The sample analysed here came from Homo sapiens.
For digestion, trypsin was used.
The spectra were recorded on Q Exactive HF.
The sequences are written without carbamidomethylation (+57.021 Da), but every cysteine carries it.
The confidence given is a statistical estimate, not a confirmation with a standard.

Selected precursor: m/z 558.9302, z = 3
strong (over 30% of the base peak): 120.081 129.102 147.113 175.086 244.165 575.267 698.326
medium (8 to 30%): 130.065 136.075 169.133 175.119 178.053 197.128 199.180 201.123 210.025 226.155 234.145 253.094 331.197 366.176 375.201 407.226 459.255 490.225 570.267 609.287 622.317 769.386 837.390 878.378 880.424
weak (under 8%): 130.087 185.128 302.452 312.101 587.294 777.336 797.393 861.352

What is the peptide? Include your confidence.
DHLGFQVTW[+15.9949]PDESK [probable, 90%]

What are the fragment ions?
120.081 → imm. F
129.102 → y1-H2O
130.087 → y1-NH3
147.113 → y1
201.123 → int. VT
234.145 → y2
253.094 → b2
366.176 → b3
375.201 → int. FQV
570.267 → b5
575.267 → y5
698.326 → b6
777.336 → y6
797.393 → b7
880.424 → b8-H2O

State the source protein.
Carboxypeptidase N subunit 2 (CPN2, P22792), residues 450 to 463.

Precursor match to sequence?
The m/z should be 558.9301 in theory, so the error is +0.1 ppm.